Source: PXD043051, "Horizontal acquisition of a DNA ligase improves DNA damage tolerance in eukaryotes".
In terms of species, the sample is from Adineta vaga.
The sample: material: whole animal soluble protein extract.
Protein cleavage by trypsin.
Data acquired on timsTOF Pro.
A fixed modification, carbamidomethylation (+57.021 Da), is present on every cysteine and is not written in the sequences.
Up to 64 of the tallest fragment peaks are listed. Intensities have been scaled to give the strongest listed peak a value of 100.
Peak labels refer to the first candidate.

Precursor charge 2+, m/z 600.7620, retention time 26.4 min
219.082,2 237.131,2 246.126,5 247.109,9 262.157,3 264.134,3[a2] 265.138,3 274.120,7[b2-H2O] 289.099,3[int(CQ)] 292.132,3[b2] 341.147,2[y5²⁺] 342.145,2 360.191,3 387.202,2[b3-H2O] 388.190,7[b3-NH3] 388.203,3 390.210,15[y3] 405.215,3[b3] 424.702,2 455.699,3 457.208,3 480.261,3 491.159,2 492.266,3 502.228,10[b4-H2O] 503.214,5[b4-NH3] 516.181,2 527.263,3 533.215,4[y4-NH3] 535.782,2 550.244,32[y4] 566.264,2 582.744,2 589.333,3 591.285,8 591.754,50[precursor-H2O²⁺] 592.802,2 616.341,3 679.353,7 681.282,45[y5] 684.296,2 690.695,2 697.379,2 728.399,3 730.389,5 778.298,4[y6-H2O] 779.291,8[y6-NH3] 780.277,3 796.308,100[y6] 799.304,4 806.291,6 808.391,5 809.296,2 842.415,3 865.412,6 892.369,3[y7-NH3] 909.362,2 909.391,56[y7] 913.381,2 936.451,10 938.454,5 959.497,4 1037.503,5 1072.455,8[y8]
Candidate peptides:
  QYIDMCQSR (confidence 99%)
Monoisotopic mass: 1199.5063 Da; Bonds covered: 6 of 8; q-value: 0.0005; Observed mass: 1199.509 Da